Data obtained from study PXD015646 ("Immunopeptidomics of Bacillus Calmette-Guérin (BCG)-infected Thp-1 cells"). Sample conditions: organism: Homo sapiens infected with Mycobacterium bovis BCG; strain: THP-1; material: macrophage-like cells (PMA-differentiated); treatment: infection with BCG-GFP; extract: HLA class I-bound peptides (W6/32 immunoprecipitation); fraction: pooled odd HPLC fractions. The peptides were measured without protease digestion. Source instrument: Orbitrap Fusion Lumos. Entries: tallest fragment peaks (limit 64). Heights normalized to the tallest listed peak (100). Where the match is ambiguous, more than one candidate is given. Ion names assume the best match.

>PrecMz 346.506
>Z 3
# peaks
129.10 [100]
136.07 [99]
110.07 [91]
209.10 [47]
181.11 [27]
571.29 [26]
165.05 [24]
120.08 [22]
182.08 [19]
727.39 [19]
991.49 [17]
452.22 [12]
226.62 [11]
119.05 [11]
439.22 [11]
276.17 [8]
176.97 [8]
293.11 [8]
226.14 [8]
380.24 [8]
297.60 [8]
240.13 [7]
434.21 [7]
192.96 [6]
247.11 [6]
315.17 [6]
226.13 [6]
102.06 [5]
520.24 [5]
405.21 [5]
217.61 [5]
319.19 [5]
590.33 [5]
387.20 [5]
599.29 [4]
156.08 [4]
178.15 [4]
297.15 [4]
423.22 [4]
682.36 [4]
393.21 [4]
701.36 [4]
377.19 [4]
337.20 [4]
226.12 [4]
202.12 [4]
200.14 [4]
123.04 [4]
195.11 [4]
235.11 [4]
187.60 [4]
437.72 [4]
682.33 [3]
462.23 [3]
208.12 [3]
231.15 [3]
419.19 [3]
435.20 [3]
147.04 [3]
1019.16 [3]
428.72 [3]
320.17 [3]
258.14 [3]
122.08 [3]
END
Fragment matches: 182.08: y(1) +Y; 439.22: y(3) +KE; 209.10: b(2) +HA; 337.20: b(3) +K; 452.22: b(4) +D; 226.62: b(4)(2+); 599.29: b(5) +F; 727.39: b(6) +K; 428.72: b(7)(2+) +E; 293.11: y(2)-H2O; 319.19: b(3)-H2O; 320.17: b(3)-NH3; 434.21: b(4)-H2O; 435.20: b(4)-NH3; 217.61: b(4)-H2O(2+); 181.11: a(2); 571.29: a(5); 200.14: internal-AK; 240.13: internal-KE-H2O; 258.14: internal-KE; 276.17: internal-FK; 315.17: internal-AKD; 387.20: internal-FKE-H2O; 405.21: internal-FKE; 462.23: internal-AKDF; 520.24: internal-DFKE; 102.06: imm. E; 110.07: imm. H; 120.08: imm. F; 136.07: imm. Y
Candidates:
1. HAKDFKEY - 99%
Mods: none
Formula: C48H68N12O14
Backbone bonds with an ion: 6 of 7